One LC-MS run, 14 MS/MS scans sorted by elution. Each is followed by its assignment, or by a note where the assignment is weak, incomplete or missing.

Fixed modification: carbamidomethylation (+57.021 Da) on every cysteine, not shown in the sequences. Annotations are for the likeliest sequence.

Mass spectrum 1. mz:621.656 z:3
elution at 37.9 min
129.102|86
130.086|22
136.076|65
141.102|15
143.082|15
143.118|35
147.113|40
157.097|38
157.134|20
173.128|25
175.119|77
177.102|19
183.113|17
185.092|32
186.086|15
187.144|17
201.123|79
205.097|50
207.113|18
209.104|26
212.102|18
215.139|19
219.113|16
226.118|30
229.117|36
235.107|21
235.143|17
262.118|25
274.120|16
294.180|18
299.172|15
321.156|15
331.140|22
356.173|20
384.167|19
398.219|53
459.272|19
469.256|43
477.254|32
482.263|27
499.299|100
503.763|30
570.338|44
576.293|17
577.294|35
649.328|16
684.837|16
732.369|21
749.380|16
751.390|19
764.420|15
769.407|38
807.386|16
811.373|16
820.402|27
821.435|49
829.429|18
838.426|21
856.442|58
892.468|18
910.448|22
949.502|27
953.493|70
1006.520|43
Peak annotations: 129.102 y1-H2O, 201.123 a2, 1006.520 b10, 147.113 y1, 229.117 b2, 577.294 b11^2+, 503.763 b10^2+, 949.502 b9, 130.086 y1-NH3, 177.102 y3-H2O^2+
Ranked matches:
  DLGTTAHPRGFPELSHK - tentative, 60%

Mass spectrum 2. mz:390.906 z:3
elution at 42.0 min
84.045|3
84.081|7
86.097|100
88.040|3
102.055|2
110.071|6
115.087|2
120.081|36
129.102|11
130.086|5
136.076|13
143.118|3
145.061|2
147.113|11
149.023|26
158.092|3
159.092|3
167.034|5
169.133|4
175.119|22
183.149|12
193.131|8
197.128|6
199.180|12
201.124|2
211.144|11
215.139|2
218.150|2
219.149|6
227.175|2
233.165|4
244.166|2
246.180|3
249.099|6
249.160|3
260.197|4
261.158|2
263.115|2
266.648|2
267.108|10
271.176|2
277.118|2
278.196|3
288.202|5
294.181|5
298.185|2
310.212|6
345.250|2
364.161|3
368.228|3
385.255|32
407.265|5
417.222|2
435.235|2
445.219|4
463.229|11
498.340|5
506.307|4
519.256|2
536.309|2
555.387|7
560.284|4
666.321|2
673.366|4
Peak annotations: 86.097 imm(L/I), 385.255 y3, 175.119 y1, 199.180 int(LL-CO), 183.149 int(PL-CO), 211.144 int(PL), 463.229 b4, 267.108 b2, 193.131 y3^2+, 110.071 imm(H), 197.128 int(PV), 249.099 b2-H2O, 310.212 int(VPL), 407.265 int(PVPL), 288.202 y2, 294.181 int(PVP), 498.340 y4, 673.366 b6, 169.133 int(PV-CO), 445.219 b4-H2O, 560.284 b5, 84.045 imm(E-H2O), 368.228 y3-NH3, 364.161 b3, 158.092 y1-NH3, 102.055 a1, 227.175 int(LL), 271.176 y2-NH3, 435.235 a4
Ranked matches:
  EHPVPLLPIR - firm, 99%
Intensity explained: 61%
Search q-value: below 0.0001
Order not shown by the fragments: E1-H2

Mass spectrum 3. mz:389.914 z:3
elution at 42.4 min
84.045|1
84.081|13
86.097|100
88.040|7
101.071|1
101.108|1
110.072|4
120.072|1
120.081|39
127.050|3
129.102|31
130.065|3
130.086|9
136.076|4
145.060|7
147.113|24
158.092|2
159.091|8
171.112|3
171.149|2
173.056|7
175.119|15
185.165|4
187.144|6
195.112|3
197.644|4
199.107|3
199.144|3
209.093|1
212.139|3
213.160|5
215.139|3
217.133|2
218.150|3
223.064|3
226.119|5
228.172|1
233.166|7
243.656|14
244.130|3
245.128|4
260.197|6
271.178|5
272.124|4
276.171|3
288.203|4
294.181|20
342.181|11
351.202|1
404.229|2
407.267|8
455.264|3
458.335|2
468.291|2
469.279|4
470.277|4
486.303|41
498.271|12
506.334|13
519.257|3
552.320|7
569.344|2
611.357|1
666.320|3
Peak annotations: 86.097 imm(L/I), 486.303 y4, 120.081 imm(F), 175.119 y1, 243.656 y4^2+, 84.081 imm(K-NH3), 342.181 int(PPF), 552.320 b5-NH3, 187.144 int(TI-CO), 271.178 y2-NH3, 288.203 y2, 470.277 int(KPPF), 245.128 int(PF), 469.279 y4-NH3, 276.171 b5-H2O^2+, 455.264 int(PPFI), 195.112 int(PP), 171.112 int(PT-CO), 199.107 int(PT), 215.139 int(TI), 217.133 int(PF-CO), 158.092 y1-NH3, 468.291 y4-H2O, 569.344 b5, 228.172 b2, 101.108 imm(K)
Ranked matches:
  VKPPFIPTIR - fair, 80%

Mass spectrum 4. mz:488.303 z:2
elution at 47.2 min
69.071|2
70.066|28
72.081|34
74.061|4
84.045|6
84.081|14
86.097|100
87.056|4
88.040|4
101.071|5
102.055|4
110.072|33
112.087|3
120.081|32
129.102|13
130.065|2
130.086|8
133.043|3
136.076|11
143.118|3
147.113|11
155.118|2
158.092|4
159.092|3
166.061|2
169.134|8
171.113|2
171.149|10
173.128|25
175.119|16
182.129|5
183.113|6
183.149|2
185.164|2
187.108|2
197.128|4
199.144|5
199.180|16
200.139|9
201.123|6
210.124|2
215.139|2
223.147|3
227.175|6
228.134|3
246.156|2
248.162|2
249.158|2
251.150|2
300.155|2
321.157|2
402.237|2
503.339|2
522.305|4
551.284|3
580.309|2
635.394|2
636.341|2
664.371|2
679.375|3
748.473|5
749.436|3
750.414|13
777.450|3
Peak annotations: 86.097 imm(L/I), 72.081 imm(V), 175.119 y1, 136.076 imm(Y), 200.139 a2, 84.045 imm(Q-NH3), 101.071 a1, 748.473 y6, 522.305 y4, 158.092 y1-NH3, 112.087 imm(R-NH3), 228.134 b2, 635.394 y5, 210.124 b2-H2O, 246.156 y2
Ranked matches:
  QVLIYLAR - firm, 99%
Intensity explained: 39%
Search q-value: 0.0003
Order not shown by the fragments: Q1-V2, Y5-L6

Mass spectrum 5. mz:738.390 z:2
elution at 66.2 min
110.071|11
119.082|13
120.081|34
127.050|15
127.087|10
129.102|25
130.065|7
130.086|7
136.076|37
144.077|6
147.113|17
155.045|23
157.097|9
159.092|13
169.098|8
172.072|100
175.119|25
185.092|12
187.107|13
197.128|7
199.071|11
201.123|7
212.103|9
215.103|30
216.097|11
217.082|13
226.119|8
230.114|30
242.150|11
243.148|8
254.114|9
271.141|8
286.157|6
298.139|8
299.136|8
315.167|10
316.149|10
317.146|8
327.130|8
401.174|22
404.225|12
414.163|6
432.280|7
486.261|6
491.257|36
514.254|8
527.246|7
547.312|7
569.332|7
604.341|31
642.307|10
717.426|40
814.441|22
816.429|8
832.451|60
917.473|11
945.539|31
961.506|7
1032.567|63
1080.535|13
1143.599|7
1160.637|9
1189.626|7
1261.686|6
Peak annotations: 1032.567 y10, 832.451 y8, 717.426 y7, 491.257 y5, 604.341 y6, 945.539 y9, 215.103 b2, 230.114 int(SAA), 175.119 y1, 814.441 y8-H2O, 187.107 a2, 404.225 y4, 316.149 b3, 212.103 int(SAA-H2O), 1160.637 y11, 317.146 int(TQS), 299.136 int(TQS-H2O), 298.139 b3-H2O, 1143.599 y11-NH3, 1261.686 y12
Ranked matches:
  VDTQSLDLLSSAAR - firm, 99%
Intensity explained: 44%
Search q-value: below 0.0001
Order not shown by the fragments: V1-D2, S11-A13

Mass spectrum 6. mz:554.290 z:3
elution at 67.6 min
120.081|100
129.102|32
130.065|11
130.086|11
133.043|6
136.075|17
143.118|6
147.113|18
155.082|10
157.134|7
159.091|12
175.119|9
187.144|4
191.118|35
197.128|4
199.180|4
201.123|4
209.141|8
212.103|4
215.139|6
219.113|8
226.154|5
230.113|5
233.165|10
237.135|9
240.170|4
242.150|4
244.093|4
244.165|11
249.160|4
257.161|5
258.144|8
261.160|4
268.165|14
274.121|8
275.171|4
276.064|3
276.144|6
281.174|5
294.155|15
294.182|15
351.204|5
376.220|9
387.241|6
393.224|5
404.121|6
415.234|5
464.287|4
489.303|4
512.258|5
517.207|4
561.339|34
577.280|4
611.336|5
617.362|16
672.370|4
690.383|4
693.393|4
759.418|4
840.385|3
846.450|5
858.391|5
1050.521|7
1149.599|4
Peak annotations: 120.081 imm(F), 191.118 a2, 561.339 y5, 129.102 y1-H2O, 147.113 y1, 294.182 y2, 294.155 int(GVH), 268.165 int(PGL), 130.086 y1-NH3, 155.082 int(PG), 233.165 int(LF-CO), 237.135 int(VH), 209.141 int(VH-CO), 219.113 b2, 1050.521 y9, 133.043 imm(C(cam)), 393.224 int(GVHV), 512.258 b5, 858.391 b8, 281.174 y5^2+, 415.234 int(PGLF), 611.336 b6, 261.160 int(LF), 464.287 y4, 672.370 y6-H2O, 1149.599 y10, 690.383 y6, 840.385 b8-H2O
Ranked matches:
  AFGVHVSCIEPGLFK - firm, 99%
Intensity explained: 63%
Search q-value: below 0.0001
Order not shown by the fragments: A1-F2, G3-H5, S7-C8, G12-L13
Probably co-isolated: ICDQWDNLGALTQK, 3+, precursor 554.60. Ions: 274.121 b2, 275.171 y2, 376.220 y3, 489.303 y4, 517.207 b4, 617.362 y6

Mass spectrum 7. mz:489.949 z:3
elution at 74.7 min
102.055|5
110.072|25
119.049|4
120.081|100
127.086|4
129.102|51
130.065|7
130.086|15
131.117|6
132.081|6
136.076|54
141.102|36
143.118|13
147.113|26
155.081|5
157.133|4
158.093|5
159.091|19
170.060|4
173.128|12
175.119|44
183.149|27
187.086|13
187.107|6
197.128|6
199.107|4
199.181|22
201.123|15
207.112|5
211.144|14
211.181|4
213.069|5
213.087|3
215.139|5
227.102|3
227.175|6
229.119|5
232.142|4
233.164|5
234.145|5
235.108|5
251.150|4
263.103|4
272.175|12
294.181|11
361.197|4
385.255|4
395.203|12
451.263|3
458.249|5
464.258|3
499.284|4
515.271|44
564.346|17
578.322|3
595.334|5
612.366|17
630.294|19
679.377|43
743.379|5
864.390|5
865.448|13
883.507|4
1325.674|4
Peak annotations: 515.271 y4, 175.119 y1, 159.091 imm(W), 630.294 y5, 612.366 b5, 743.379 y6, 458.249 y3, 158.093 y1-NH3, 102.055 imm(E), 595.334 b5-NH3, 499.284 b4, 361.197 y2
Ranked matches:
  KLEQLLLDGPWR - firm, 99%
Intensity explained: 21%
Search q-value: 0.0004
Order not shown by the fragments: K1-Q4

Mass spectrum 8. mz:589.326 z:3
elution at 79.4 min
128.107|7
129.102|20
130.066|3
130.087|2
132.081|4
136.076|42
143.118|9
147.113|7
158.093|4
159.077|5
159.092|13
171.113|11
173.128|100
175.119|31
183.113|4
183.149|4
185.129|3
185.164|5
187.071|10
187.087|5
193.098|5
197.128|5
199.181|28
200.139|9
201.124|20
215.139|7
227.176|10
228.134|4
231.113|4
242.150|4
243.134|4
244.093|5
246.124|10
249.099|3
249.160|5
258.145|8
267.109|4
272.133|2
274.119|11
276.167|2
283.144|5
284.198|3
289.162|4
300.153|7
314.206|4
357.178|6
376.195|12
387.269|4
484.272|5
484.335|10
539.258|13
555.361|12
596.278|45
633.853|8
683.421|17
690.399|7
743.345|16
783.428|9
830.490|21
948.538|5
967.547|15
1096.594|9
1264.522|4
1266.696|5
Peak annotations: 173.128 a2, 175.119 y1, 830.490 y7, 201.124 b2, 683.421 y6, 967.547 y8, 555.361 y5, 171.113 int(LG), 187.071 int(GE), 783.428 y14^2+, 1096.594 y9, 143.118 int(LG-CO), 258.145 b3, 633.853 y11^2+, 690.399 y12^2+, 300.153 int(LGE), 215.139 int(EL-CO), 357.178 int(GELG), 484.272 y8^2+, 159.077 int(GE-CO), 1266.696 y11, 158.093 y1-NH3, 267.109 int(EH), 243.134 int(EL), 183.113 b2-H2O, 387.269 y3, 284.198 int(LGL), 249.099 int(EH-H2O)
Ranked matches:
  SLGELGLEHFQAPLVR - firm, 99%
Intensity explained: 50%
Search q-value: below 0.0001
Order not shown by the fragments: S1-L2, G6-L7, A12-P13, L14-V15

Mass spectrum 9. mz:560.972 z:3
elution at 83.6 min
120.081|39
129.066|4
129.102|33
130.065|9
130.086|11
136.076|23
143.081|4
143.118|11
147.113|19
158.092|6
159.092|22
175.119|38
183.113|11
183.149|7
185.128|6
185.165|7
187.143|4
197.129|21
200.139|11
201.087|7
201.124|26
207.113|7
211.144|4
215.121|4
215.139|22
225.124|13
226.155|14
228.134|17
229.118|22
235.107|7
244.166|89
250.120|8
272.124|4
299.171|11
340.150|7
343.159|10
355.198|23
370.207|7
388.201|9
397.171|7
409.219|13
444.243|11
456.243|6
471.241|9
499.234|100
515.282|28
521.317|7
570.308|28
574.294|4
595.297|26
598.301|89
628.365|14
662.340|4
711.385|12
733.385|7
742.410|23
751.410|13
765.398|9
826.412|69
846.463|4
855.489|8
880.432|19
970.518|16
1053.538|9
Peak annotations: 175.119 y1, 595.297 b5, 197.129 a2, 225.124 b2, 751.410 b6, 207.113 b2-H2O, 733.385 b6-H2O, 158.092 y1-NH3
Ranked matches:
  (pyro)-QLQELRRLEEEVR - tentative, 60%

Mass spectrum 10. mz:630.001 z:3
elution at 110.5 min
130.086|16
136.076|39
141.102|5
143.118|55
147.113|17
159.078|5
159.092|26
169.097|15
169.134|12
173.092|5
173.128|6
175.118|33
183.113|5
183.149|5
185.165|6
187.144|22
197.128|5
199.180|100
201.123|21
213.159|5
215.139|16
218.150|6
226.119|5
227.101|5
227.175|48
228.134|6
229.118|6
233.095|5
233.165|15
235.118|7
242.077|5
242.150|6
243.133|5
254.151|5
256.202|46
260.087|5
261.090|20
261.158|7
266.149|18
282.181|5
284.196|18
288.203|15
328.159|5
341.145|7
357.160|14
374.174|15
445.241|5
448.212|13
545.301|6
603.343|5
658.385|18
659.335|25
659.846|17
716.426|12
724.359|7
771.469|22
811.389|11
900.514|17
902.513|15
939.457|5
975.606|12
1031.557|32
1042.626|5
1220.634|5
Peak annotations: 136.076 imm(Y), 175.118 y1, 659.335 y12^2+, 448.212 y4, 811.389 y7, 341.145 b4-H2O, 724.359 y6, 260.087 b3, 1220.634 y11, 242.077 b3-H2O, 939.457 y8
Ranked matches:
  DGSVLVPPALQSYLGTDR - good, 90%
Intensity explained: 16%
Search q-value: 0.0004
Order not shown by the fragments: D1-S3, V4-V6, P8-L10, Y13-L14, G15-D17

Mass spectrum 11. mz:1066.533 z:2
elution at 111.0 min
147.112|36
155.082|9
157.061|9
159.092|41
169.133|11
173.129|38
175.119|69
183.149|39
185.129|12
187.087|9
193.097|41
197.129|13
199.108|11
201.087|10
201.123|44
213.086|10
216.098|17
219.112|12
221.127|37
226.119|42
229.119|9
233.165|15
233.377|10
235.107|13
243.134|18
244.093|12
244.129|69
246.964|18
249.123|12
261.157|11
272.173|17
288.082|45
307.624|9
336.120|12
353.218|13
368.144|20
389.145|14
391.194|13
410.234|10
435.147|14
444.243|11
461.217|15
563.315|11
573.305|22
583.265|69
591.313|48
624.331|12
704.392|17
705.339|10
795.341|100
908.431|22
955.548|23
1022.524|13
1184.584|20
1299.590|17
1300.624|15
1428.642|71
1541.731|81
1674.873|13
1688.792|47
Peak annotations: 795.341 y6, 1541.731 y12, 1428.642 y11, 583.265 y4, 175.119 y1, 244.129 int(DK), 591.313 b5, 1688.792 y13, 201.123 b2, 173.129 a2, 573.305 b5-H2O, 908.431 y7, 1184.584 y9, 243.134 int(IE), 1299.590 y10, 704.392 b6, 233.165 int(FI-CO), 391.194 int(DKF), 444.243 b4, 261.157 int(FI), 563.315 a5, 213.086 int(PD), 229.119 int(LD)
Ranked matches:
  SLDKFIEDYLLPDTCFR - good, 90%
Intensity explained: 55%
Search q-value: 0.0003
Order not shown by the fragments: S1-L2, D3-K4, Y9-L10, P12-D13, T14-F16

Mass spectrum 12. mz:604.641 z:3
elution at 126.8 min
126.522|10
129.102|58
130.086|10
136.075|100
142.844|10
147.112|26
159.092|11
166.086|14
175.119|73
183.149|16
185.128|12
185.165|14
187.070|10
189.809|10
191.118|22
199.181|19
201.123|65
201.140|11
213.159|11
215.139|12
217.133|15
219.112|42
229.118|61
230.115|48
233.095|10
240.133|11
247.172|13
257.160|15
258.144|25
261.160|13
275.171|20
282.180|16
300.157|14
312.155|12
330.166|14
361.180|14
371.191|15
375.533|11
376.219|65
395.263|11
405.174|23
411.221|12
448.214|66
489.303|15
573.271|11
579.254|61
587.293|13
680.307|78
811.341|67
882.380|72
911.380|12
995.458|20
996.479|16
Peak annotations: 680.307 y6, 175.119 y1, 882.380 y8, 811.341 y7, 448.214 y4, 579.254 y5, 219.112 b2, 405.174 b4, 191.118 a2, 995.458 y9, 371.191 int(AADI), 361.180 y3, 300.157 int(ADI)
Ranked matches:
  FAADIISVLAMTMSGER - firm, 99%
Intensity explained: 40%
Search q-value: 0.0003
Order not shown by the fragments: F1-A2, A3-D4, I5-V8, G15-E16

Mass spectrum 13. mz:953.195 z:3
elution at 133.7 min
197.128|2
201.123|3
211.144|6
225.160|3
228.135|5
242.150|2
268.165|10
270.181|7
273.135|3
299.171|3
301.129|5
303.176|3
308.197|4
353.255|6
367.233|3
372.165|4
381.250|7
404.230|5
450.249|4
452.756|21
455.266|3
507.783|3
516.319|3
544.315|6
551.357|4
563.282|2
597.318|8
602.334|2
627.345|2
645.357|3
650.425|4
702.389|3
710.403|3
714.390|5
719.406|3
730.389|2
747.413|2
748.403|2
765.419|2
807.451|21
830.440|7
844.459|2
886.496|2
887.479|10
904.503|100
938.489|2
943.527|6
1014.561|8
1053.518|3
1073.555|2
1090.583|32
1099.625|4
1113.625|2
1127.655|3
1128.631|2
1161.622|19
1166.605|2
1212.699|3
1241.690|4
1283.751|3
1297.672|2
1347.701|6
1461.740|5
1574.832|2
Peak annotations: 904.503 y8, 1090.583 y9, 807.451 y7, 452.756 y8^2+, 1161.622 y10, 268.165 int(PLG), 887.479 y8-NH3, 597.318 y5, 270.181 b3, 381.250 int(PLGL), 1347.701 y11, 211.144 int(PL), 544.315 int(PLGLY), 1461.740 y12, 404.230 y7^2+, 228.135 int(LN), 301.129 int(NW), 372.165 int(NWA), 450.249 y4, 650.425 b7, 308.197 int(PPI), 1099.625 b11, 303.176 y3, 455.266 int(PPIF), 1283.751 b13, 645.357 int(PLGLYT), 710.403 y6, 1212.699 b12, 299.171 int(GQL), 273.135 int(NW-CO), 367.233 b4, 1073.555 y9-NH3, 602.334 int(PPIFF), 197.128 int(VP), 1574.832 y13, 242.150 int(QL)
Ranked matches:
  AVVPLGLYTGQLALNWAWPPIFFGAR - firm, 99%
Intensity explained: 79%
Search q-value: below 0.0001
Order not shown by the fragments: A1-V3, L5-L7, Y8-Q11, G24-R26

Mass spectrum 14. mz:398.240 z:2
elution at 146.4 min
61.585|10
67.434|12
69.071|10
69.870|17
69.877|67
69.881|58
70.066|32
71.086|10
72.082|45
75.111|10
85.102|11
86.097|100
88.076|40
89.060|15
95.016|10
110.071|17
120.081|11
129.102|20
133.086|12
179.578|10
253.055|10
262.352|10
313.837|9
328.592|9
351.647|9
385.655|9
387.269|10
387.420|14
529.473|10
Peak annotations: 129.102 y1-H2O, 120.081 imm(F)
Ranked matches:
  KSTKFGK - tentative, 60%

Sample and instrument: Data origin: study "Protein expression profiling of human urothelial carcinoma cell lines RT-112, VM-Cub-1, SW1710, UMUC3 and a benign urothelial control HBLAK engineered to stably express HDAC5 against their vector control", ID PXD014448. Taxonomy: Homo sapiens. Enzyme: trypsin. Note that the data were acquired on Q Exactive with HCD fragmentation.